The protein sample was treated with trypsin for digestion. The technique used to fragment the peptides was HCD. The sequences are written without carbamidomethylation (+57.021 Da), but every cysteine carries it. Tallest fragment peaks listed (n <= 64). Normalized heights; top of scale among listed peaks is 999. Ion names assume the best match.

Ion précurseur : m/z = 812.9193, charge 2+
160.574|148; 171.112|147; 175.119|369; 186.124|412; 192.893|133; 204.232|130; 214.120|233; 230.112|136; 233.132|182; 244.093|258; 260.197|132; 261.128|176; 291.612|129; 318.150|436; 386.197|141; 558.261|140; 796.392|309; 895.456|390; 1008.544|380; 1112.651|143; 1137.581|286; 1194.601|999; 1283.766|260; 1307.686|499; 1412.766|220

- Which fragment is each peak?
  * 175.119 = y1 +R
* 796.392 = y6
* 895.456 = y7 +V
* 1008.544 = y8 +I
* 1137.581 = y9 +E
* 1194.601 = y10 +G
* 1307.686 = y11 +L
* 171.112 = b2 +GL
* 318.150 = b3 +M[Oxidation]
* 233.132 = internal LM[Oxidation]-CO
* 261.128 = internal LM[Oxidation]

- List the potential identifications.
  #1 GLM[Oxidation]LGEIVDEYTIR [0.99]

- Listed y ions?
  y1, y6, y7, y8, y9, y10 and y11.